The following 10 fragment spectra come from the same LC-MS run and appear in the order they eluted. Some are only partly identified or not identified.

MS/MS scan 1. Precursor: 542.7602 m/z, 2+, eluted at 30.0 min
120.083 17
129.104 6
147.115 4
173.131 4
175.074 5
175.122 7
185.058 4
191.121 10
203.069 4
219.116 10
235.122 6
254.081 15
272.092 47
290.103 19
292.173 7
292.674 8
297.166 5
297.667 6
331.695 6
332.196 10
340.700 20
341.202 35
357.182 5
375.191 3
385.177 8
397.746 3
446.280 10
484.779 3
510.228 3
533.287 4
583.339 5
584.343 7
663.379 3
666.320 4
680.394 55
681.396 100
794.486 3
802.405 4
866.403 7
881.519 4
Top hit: FAAEGVSEM(ox)K
Confidence: 90%
Modified residues: oxidation on M9; Molecular formula: C46H73N11O17S; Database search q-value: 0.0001
Peaks accounted for: 120.08 (imm. F); 129.10 (y1-H2O); 147.12 (y1); 191.12 (a2); 219.12 (b2); 510.23 (y4); 666.32 (y6); 802.41 (y8-CH4SO); 866.40 (y8)

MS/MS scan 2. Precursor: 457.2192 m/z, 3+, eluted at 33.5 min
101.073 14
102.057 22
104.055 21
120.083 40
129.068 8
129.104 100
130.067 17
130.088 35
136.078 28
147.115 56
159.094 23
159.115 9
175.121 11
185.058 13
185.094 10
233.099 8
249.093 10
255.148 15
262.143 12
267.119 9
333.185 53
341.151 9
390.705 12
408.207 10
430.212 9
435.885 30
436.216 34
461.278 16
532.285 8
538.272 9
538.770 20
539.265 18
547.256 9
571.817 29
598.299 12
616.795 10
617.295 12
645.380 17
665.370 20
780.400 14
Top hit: M(ox)EQWNGFKGEK
Confidence: 90%
Modified residues: oxidation on M1; Molecular formula: C60H88N16O19S; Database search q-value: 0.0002; Protein: Formate acetyltransferase (pflB, A0AAW8RFT6)
Peaks accounted for: 104.06 (imm. M); 120.08 (imm. F); 130.07 (y2-NH3²⁺); 130.09 (y1-NH3); 147.12 (y1); 159.09 (imm. W); 249.09 (a2); 333.19 (y6²⁺); 461.28 (y4); 538.27 (y9-H2O²⁺); 538.77 (y9-NH3²⁺); 665.37 (y6)

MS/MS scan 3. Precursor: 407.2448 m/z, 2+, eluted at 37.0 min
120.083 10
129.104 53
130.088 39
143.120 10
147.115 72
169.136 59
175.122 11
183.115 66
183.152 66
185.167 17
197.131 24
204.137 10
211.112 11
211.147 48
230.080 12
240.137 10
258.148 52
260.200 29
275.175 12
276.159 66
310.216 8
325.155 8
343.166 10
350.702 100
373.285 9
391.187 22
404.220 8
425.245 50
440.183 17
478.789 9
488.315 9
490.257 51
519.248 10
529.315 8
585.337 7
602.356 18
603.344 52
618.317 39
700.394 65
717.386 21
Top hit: LPIVDEK
Confidence: 99%
Modified residues: none; Molecular formula: C37H64N8O12; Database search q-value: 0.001; Protein: Inosine-5'-monophosphate dehydrogenase (guaB, A0A2R8A4L3)
Peaks accounted for: 129.10 (y1-H2O); 130.09 (y1-NH3); 147.12 (y1); 183.15 (a2); 211.15 (b2); 258.15 (y2-H2O); 276.16 (y2); 310.22 (PIV internal); 350.70 (y6²⁺); 391.19 (y3); 425.25 (PIVD internal); 490.26 (y4); 585.34 (y5-H2O); 603.34 (y5); 700.39 (y6)

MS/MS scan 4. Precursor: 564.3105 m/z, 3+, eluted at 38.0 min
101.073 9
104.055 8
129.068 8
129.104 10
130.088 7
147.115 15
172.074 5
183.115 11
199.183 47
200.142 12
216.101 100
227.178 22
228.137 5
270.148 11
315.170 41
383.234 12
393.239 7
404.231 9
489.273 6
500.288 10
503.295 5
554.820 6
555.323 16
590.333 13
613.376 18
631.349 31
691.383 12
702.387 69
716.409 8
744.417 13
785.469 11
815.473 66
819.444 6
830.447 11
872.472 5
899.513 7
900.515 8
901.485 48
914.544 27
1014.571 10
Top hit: TRLEIMQQTSVTQR
Confidence: 90%
Modified residues: none; Molecular formula: C69H123N23O24S; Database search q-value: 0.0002; Protein: Glyoxalase/bleomycin resistance/extradiol dioxygenase family protein (CKN69_04960, A0A2R8A3W9)
Peaks accounted for: 101.07 (imm. Q); 104.06 (imm. M); 404.23 (y3); 500.29 (b4); 503.30 (y4); 590.33 (y5); 613.38 (b5); 691.38 (y6); 744.42 (b6); 819.44 (y7); 872.47 (b7)

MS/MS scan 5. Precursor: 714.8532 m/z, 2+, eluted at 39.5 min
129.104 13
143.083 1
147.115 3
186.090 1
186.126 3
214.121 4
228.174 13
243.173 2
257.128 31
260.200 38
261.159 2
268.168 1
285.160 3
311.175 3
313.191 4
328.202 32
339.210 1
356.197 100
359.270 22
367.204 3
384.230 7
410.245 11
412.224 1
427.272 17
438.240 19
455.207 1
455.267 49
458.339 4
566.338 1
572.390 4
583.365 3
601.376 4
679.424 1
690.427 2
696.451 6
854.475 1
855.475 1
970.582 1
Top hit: VDDHDMAGLTLNK
Confidence: 60%
Peaks accounted for: 147.12 (y1); 261.16 (y2)

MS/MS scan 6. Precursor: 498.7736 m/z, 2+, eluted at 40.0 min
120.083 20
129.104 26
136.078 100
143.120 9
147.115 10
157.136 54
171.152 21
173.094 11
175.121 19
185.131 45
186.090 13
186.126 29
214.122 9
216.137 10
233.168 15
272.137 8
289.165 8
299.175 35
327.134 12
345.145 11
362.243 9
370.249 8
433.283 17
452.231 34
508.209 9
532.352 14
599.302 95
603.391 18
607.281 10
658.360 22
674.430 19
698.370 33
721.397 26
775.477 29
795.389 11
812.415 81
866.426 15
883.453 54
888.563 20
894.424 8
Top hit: IANVFYNR
Confidence: 99%
Modified residues: none; Molecular formula: C46H69N13O12; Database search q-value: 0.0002; Protein: Endolytic murein transglycosylase (mltG, A0A7Z8CXL3)
Peaks accounted for: 120.08 (imm. F); 136.08 (imm. Y); 157.14 (a2); 175.12 (y1); 185.13 (b2); 186.09 (AN internal); 186.13 (NV-CO internal); 214.12 (NV internal); 272.14 (y2-NH3); 289.17 (y2); 299.18 (b3); 452.23 (y3); 599.30 (y4); 698.37 (y5); 795.39 (y6-NH3); 812.42 (y6); 866.43 (y7-NH3); 883.45 (y7)
Apparently also in the isolation window: YGDTAVLTAAVASKK [z=3] - 147.12 (y1); 362.24 (y3); 433.28 (y4); 508.21 (b5); 532.35 (y5); 603.39 (y6); 607.28 (b6); 674.43 (y7); 775.48 (y8); 888.56 (y9)

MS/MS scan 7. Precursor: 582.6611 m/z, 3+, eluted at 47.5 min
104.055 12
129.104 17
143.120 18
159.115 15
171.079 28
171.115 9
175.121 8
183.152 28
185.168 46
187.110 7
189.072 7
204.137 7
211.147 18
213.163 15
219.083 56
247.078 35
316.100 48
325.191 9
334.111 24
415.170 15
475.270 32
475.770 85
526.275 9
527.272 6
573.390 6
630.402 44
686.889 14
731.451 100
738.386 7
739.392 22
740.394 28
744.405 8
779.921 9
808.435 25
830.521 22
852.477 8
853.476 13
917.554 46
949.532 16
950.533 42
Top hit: AVAIKVDVANQEDVFK
Confidence: 60%
Peaks accounted for: 143.12 (a2); 171.12 (b2); 744.41 (y13-NH3²⁺); 779.92 (y14-NH3²⁺)

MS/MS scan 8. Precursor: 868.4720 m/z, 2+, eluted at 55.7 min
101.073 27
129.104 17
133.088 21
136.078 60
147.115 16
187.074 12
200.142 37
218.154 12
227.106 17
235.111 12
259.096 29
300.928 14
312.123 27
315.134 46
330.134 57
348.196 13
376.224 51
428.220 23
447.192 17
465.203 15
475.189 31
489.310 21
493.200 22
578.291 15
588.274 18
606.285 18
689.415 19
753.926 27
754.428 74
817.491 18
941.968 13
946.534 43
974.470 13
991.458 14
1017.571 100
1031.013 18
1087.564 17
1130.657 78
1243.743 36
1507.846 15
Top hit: EEAYLLAEQSLIGTAK
Confidence: 99%
Modified residues: none; Molecular formula: C77H126N18O27; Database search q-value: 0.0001; Protein: Pyrroline-5-carboxylate reductase (proC, A0AAW8RBQ0)
Peaks accounted for: 101.07 (imm. Q); 129.10 (y1-H2O); 136.08 (imm. Y); 147.12 (y1); 200.14 (y2-H2O); 218.15 (y2); 235.11 (AY internal); 259.10 (b2); 312.12 (b3-H2O); 330.13 (b3); 348.20 (AYL internal); 376.22 (y4); 465.20 (a4); 475.19 (b4-H2O); 489.31 (y5); 493.20 (b4); 578.29 (a5); 588.27 (b5-H2O); 606.29 (b5); 817.49 (y8); 946.53 (y9); 1017.57 (y10); 1130.66 (y11); 1243.74 (y12)

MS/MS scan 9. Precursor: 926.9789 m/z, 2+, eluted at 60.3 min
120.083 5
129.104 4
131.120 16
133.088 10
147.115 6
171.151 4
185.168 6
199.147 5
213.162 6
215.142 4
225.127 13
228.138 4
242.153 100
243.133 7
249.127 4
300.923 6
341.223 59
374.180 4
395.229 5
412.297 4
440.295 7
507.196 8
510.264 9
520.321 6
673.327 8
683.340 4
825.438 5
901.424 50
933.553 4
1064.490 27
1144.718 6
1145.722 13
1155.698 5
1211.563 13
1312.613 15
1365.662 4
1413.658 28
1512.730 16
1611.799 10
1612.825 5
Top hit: LQVVTTFYPMYDFTK
Confidence: 99%
Modified residues: none; Molecular formula: C89H129N17O24S; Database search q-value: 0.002
Peaks accounted for: 120.08 (imm. F); 129.10 (y1-H2O); 147.12 (y1); 171.15 (VV-CO internal); 199.15 (VV internal); 225.13 (b2-NH3); 228.14 (QV internal); 242.15 (b2); 249.13 (TF internal); 341.22 (b3); 412.30 (a4); 440.30 (b4); 507.20 (PMYD internal); 510.26 (y4); 673.33 (y5); 901.42 (y7); 1064.49 (y8); 1211.56 (y9); 1312.61 (y10); 1413.66 (y11); 1512.73 (y12); 1611.80 (y13)

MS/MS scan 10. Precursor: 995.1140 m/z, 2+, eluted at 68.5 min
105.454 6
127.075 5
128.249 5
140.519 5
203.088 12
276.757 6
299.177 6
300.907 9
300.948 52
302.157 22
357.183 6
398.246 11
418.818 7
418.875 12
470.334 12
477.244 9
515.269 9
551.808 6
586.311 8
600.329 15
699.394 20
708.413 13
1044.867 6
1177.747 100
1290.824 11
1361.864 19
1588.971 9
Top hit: MAVVGGIAIPGVNINLPIIK
Confidence: 90%
Modified residues: none; Molecular formula: C92H161N23O23S; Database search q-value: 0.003; Protein: Class A sortase (CKN69_08945, A0A2R7ZVL6)
Peaks accounted for: 203.09 (b2); 302.16 (b3); 470.33 (y4); 515.27 (b6); 699.39 (b8); 1177.75 (y11); 1290.82 (y12); 1361.86 (y13); 1588.97 (y16)

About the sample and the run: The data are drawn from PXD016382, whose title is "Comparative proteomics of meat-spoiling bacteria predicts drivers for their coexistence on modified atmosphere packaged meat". Conditions of this sample: material: bacterial cells; medium: meat simulation medium; time: exponential growth phase. Proteins were subjected to digestion with trypsin. Data were collected with HCD fragmentation on Q Exactive HF-X.